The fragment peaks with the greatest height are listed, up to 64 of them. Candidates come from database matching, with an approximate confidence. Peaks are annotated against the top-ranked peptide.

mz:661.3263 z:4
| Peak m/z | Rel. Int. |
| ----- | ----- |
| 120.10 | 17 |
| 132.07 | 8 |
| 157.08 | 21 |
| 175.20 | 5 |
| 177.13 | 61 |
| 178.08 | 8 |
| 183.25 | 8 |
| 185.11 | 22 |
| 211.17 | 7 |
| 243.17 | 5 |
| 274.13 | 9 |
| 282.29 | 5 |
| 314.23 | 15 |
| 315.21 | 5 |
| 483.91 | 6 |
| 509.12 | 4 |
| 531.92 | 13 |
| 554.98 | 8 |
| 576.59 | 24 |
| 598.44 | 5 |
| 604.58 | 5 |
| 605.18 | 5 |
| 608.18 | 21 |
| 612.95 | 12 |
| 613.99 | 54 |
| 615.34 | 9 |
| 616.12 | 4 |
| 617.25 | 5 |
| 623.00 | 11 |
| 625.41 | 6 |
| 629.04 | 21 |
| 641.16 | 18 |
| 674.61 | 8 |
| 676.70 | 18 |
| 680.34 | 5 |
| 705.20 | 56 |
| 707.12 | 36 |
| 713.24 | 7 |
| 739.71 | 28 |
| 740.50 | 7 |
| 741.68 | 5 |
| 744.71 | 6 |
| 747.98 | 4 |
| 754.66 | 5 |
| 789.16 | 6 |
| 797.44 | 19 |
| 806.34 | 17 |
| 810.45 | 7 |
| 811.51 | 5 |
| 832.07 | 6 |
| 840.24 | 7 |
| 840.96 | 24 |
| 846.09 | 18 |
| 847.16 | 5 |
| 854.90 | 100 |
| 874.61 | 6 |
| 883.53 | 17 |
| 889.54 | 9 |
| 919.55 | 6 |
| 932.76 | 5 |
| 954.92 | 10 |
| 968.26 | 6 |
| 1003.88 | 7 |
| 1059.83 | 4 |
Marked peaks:
y(1) +R: 175.20
y(4) +ES[Phospho]H: 608.18
y(5) +P: 705.20
y(18)(3+): 707.12
b(2) +AL: 185.11
b(3) +E: 314.23
y(15)-98(2+): 883.53
a(2) or y(1)-18: 157.08
y(9)(2+) or b(18)-98(3+): 613.99
y(19)(3+) or y(12)-98(2+): 739.71
Call: ALELPLAASSIPRPRTPS[Phospho]PES[Phospho]HR
Assignment confidence: about even
Not ruled out: ALELPLAASSIPRPRT[Phospho]PS[Phospho]PESHR (less likely); ALELPLAASSIPRPRT[Phospho]PSPES[Phospho]HR (less likely)
Protein match: Microtubule-associated protein 1S (MAP1S, Q66K74) | Precursor neutral mass: 2641.276 Da

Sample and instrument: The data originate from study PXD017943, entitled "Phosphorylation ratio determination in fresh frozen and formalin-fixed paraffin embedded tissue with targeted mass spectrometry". Sample from Homo sapiens. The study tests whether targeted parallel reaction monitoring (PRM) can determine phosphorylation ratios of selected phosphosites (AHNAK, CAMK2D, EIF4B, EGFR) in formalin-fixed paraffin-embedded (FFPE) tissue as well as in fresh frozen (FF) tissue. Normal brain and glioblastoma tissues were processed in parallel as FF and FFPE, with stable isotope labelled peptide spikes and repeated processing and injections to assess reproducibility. The sample: material: fresh frozen brain tissue; clinical group: glioblastoma multiforme. Mass spectrometer used: Orbitrap Fusion Lumos. Low-resolution MS/MS; allow 0.5 m/z on fragment masses.